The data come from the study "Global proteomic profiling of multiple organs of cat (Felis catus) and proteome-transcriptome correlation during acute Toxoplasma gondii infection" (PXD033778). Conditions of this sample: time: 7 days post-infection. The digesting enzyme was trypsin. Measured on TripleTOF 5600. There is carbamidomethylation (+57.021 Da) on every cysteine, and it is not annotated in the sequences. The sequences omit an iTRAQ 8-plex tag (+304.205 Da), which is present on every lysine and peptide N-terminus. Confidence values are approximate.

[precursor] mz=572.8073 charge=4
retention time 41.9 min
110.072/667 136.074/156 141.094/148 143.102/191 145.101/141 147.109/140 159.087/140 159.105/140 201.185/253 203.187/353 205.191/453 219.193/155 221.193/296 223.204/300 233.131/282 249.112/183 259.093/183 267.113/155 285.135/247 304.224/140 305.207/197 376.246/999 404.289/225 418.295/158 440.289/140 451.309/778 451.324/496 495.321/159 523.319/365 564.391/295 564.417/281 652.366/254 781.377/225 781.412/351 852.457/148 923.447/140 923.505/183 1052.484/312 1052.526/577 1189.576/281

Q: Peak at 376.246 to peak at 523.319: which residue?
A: The peaks are 147.073 apart, matching phenylalanine (F) with residue mass 147.068.

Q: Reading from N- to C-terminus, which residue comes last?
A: The residue is lysine (K).

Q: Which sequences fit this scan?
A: AFEEAAEHFQPYIK (99%)

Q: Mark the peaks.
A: 110.072 imm(H) | 136.074 imm(Y) | 259.093 int EE | 267.113 int EH | 285.135 int HF | 376.246 b1+ | 451.324 y1+ | 495.321 a2+ | 523.319 b2+ | 652.366 b3+ | 781.377 b11++ | 781.412 b4+ | 852.457 b5+ | 1052.526 b7+ | 1189.576 b8+

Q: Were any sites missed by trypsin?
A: None present.

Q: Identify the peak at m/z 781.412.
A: Peak at m/z 781.412, assigned b4+: the first 4 residues (AFEE), charge 1+.

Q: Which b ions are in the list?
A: b1, b2, b3, b4, b5, b7, b8 and b11.